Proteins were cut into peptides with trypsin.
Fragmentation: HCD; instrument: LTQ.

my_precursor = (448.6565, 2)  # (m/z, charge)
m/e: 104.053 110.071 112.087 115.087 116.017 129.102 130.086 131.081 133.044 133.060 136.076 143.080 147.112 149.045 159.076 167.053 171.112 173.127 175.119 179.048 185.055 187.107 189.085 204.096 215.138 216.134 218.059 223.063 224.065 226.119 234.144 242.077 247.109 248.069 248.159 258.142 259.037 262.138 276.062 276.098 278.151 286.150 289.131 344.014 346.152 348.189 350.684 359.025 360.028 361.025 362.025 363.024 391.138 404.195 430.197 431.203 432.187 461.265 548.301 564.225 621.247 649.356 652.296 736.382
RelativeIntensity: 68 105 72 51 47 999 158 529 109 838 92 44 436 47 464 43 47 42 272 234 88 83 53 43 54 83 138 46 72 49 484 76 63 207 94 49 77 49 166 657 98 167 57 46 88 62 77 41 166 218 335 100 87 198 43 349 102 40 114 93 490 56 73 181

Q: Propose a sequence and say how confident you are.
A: {"DC[Carbamidomethyl]GC[Carbamidomethyl]KPC[Carbamidomethyl]": "secure, 99%"}

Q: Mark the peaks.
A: imm C(cam) = 133.044, y_1 = 179.048, a_2 = 248.069, b_2 = 276.062, y_2 = 276.098, internal-GC[Carbamidomethyl]K = 346.152, y_6^2 = 391.138, y_3 = 404.195, y_4 = 564.225, y_5 = 621.247

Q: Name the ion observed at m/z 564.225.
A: The m/z 564.225 peak is y_4, meaning the last 4 residues (CKPC), charge 1+.

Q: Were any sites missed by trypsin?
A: Missed cleavages: none.